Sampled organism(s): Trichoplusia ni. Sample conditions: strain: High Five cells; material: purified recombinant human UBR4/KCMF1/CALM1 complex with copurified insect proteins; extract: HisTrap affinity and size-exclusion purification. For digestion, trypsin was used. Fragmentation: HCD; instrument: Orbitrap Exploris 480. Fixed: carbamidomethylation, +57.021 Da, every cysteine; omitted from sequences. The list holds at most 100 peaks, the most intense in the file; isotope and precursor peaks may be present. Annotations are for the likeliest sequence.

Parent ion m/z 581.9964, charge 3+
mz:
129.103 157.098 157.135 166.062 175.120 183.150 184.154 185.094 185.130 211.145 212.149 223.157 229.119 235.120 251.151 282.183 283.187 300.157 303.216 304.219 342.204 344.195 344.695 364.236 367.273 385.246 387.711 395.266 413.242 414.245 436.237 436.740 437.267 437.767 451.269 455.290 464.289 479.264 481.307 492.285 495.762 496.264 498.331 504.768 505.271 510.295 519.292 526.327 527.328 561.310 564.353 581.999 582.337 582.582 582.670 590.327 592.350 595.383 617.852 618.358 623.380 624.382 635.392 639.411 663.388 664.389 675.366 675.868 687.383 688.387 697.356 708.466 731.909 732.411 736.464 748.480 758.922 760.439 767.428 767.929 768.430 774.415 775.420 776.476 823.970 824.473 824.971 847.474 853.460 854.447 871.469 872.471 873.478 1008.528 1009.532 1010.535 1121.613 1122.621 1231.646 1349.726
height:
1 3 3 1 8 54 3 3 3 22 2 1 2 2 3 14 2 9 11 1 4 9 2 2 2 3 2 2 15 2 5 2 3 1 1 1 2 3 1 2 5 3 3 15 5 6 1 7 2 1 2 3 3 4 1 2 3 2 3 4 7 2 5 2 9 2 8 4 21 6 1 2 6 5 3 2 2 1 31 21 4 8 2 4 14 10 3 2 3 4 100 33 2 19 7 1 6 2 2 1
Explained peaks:
871.469,y8
183.150,a2
872.471,y8 13C
767.428,y14^2
211.145,b2
767.929,y14^2 13C
687.383,y6
1008.528,y9
413.242,internal-LAID
504.768,y9^2
282.183,b3
823.970,y15^2
303.216,y2
824.473,y15^2 13C
344.195,y6^2
300.157,internal-AID
175.120,y1
774.415,y7
675.366,y12^2
1009.532,y9 13C
623.380,b6
731.909,y13^2
510.295,b5
1121.613,y10
688.387,y6 13C
436.237,y8^2
505.271,y9^2 13C
495.762,y9-H2O^2
732.411,y13^2 13C
768.430,y14^2 13C2
854.447,y8-NH3
342.204,internal-IDL
675.868,y12^2 13C
618.358,y11^2 13C
736.464,b7
581.999,parent^3
184.154,a2 13C
617.852,y11^2
853.460,y8-H2O
582.337,parent^3 13C
185.094,internal-PS
157.098,internal-PS-CO
157.135,internal-LA-CO
185.130,internal-LA
824.971,y15^2 13C2
251.151,internal-LH
479.264,internal-DLLH
437.267,b8^2
496.264,y9-H2O^2 13C
873.478,y8 13C2
364.236,internal-LLH
344.695,y6^2 13C
229.119,internal-ID
775.420,y7 13C
1122.621,y10 13C
436.740,y8^2 13C
235.120,internal-HP
367.273,a4
387.711,y7^2
595.383,a6
395.266,b4
414.245,internal-LAID 13C
492.285,b5-H2O
590.327,y5
624.382,b6 13C
708.466,a7
212.149,b2 13C
283.187,b3 13C
519.292,y4
223.157,internal-LH-CO
582.670,parent^3 13C2
304.219,y2 13C
1349.726,y12
437.767,b8^2 13C
1010.535,y9 13C2
561.310,y10^2
455.290,internal-IDLL
First choice: PLAIDLLHPSPASEKR
P(correct): 99%
Modified residues: none | Chemical formula: C78H130N22O23 | Species: Trichoplusia ni | Residues whose order the peaks leave open: S13-E14